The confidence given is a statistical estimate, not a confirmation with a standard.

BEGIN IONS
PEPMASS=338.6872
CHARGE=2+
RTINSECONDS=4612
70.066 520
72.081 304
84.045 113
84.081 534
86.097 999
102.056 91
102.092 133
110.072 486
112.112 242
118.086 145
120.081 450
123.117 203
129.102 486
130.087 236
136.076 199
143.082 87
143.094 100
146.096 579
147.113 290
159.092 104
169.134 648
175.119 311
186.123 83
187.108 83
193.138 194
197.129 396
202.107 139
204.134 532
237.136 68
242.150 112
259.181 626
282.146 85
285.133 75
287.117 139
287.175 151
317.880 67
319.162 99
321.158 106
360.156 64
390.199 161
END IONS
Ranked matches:
- KGTADGK: tentative, 50%
- KASAGDK: speculative, 15%
- TKGAN(deam)GK: speculative, 10%
The evidence is split between these peptides.
Neutral mass: 675.360 Da
Fragment matches (best match): 147.113: y1 | 204.134: y2 | 319.162: y3 | 390.199: y4 | 186.123: b2 | 287.175: b3 | 129.102: y1-H2O | 130.087: y1-NH3 | 187.108: y2-NH3 | 84.081: K-NH3 immonium

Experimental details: Species listed for the study: Caenorhabditis elegans and Homo sapiens. Enzyme: trypsin. Data were collected with HCD fragmentation on Q Exactive HF.